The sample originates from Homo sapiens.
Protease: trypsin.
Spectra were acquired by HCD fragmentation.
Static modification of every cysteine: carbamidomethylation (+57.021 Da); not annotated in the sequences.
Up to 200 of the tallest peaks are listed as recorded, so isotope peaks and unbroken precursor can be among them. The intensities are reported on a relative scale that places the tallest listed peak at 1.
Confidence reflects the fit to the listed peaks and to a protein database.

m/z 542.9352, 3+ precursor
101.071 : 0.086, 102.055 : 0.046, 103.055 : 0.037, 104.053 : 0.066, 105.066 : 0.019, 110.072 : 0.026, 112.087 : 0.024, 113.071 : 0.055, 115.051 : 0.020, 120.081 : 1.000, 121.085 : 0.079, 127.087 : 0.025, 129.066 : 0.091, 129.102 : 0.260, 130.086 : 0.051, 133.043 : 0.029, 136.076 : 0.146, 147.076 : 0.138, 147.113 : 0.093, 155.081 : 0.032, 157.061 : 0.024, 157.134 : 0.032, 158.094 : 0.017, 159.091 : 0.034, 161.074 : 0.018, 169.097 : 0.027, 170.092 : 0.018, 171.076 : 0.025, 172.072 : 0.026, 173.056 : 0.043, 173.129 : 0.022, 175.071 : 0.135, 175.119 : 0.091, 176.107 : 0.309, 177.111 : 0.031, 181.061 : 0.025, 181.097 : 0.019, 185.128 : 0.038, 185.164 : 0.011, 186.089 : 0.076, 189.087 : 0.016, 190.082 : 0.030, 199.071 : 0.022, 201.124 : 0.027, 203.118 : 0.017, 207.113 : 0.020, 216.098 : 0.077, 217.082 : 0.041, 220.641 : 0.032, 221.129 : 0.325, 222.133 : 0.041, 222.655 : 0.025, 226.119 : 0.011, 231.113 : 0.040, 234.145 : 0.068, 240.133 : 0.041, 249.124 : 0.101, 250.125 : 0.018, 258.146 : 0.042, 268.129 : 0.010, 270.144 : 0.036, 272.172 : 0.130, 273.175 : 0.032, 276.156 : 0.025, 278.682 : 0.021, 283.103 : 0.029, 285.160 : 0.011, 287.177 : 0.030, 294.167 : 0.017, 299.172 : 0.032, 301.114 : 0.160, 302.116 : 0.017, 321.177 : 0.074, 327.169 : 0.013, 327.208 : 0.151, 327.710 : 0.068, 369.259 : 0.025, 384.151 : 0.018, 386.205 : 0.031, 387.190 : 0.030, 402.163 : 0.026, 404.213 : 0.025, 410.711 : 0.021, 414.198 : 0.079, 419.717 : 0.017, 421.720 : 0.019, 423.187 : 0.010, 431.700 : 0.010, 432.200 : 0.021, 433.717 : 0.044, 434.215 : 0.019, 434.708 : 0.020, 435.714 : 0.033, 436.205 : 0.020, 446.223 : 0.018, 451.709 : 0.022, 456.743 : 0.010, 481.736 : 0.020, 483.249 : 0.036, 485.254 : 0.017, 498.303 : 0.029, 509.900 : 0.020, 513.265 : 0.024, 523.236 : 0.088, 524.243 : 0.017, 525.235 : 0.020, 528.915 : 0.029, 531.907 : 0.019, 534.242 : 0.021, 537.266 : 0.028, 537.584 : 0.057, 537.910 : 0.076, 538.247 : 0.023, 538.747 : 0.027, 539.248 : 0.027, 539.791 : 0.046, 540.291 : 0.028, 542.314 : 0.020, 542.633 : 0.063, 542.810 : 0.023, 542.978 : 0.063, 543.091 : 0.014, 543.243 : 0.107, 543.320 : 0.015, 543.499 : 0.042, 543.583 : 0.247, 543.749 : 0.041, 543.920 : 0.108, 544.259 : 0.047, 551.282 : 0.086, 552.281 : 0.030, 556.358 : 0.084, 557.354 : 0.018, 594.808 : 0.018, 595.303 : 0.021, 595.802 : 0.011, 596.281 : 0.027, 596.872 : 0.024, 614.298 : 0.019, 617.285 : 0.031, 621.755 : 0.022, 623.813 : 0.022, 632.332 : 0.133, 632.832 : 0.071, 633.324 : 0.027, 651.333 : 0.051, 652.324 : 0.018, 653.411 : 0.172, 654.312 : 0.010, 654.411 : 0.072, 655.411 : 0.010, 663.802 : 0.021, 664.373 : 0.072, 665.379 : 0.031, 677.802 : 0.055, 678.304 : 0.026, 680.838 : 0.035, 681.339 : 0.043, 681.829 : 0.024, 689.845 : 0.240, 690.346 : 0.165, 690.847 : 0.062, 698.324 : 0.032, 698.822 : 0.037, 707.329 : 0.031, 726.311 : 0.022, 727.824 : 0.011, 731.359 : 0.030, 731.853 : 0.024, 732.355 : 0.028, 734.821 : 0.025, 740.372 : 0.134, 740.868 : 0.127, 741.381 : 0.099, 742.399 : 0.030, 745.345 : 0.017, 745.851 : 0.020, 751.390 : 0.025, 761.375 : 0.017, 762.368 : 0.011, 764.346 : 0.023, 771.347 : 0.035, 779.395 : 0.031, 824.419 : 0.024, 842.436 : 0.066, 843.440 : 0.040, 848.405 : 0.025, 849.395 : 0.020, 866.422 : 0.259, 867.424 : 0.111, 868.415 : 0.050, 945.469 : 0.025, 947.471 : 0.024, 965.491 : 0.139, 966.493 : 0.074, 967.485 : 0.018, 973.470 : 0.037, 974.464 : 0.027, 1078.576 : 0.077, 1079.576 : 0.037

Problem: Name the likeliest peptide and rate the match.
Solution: FTDGQLVSQKSDSSK
Conf.: high, 99%

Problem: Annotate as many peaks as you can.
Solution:
147.113 → y1
234.145 → y2
321.177 → y3
436.205 → y4
523.236 → y5
651.333 → y6
779.395 → y7
866.422 → y8
433.717 → y8 2+
965.491 → y9
483.249 → y9 2+
1078.576 → y10
539.791 → y10 2+
632.332 → y12 2+
689.845 → y13 2+
740.372 → y14 2+
249.124 → b2
129.102 → y1-H2O
130.086 → y1-NH3
633.324 → y6-H2O
762.368 → y7-NH3
849.395 → y8-NH3
595.303 → y11-NH3 2+
623.813 → y12-NH3 2+
680.838 → y13-H2O 2+
731.359 → y14-H2O 2+
231.113 → b2-H2O
221.129 → a2
537.266 → precursor-NH3 3+
147.076 → int(SS-CO)
157.061 → int(SS-H2O)
158.094 → int(GQ-CO)
173.056 → int(DG)
175.071 → int(SS)
186.089 → int(GQ)
189.087 → int(TD-CO)
199.071 → int(TD-H2O)
216.098 → int(SQ)
217.082 → int(TD)
299.172 → int(GQL)
301.114 → int(DGQ)
402.163 → int(TDGQ)
414.198 → int(DGQL)
101.071 → imm. Q
120.081 → imm. F
121.085 → imm. F iso1
222.133 → a2 iso1
250.125 → b2 iso1
302.116 → int(DGQ) iso1
434.215 → y8 2+ iso1
524.243 → y5 iso1
540.291 → y10 2+ iso1
595.802 → y11-NH3 2+ iso1
632.832 → y12 2+ iso1
681.339 → y13-H2O 2+ iso1
690.346 → y13 2+ iso1
690.847 → y13 2+ iso2
740.868 → y14 2+ iso1
867.424 → y8 iso1
966.493 → y9 iso1
1079.576 → y10 iso1